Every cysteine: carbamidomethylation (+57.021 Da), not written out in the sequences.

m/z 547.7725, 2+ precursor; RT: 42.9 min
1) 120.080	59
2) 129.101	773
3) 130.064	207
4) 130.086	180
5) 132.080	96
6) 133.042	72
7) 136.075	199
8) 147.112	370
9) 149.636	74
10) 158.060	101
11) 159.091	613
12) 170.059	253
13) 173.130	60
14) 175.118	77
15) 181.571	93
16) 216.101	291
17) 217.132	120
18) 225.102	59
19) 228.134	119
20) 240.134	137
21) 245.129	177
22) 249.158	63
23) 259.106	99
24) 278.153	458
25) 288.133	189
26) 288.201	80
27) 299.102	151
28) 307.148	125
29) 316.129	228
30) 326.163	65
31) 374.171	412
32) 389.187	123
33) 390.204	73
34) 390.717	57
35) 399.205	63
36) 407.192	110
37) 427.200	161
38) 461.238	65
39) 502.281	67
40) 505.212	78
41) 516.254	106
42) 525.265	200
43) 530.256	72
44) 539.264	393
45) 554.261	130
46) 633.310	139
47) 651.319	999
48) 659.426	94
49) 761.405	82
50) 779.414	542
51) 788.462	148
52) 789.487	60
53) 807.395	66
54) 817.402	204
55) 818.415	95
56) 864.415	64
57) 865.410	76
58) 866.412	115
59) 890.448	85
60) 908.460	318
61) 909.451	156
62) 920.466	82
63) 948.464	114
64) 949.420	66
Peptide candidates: {"WEKPFEMK": 0.99}
Formula: C52H75N11O13S; Calculated mass: 1093.5267 Da; Intensity explained: 63%; Bond coverage: 7 of 7; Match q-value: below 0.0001; Species: Bos taurus; Residues the ladder does not order: none
Fragment ions: y1 +K (147.11) | y2 +M (278.15) | y3 +E (407.19) | y4 +F (554.26) | y5 +P (651.32) | y5++ (326.16) | y6 +K (779.41) | y6++ (390.20) | y7 +E (908.46) | b2 +WE (316.13) | b6 (817.40) | y1-H2O (129.10) | y1-NH3 (130.09) | y3-H2O (389.19) | y5-H2O (633.31) | y6-H2O (761.41) | y7-H2O (890.45) | b3-NH3 (427.20) | a2 (288.13) | prec-NH3++ (539.26) | int. PF-CO (217.13) | int. PF (245.13) | int. PFE (374.17) | int. PFEM (505.21) | immonium F (120.08) | immonium W (159.09)

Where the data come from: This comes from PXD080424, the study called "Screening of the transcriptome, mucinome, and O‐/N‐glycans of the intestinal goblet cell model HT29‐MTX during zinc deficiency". Taxonomy: Homo sapiens. The digestion used trypsin. Recorded with HCD fragmentation (instrument: Orbitrap Eclipse).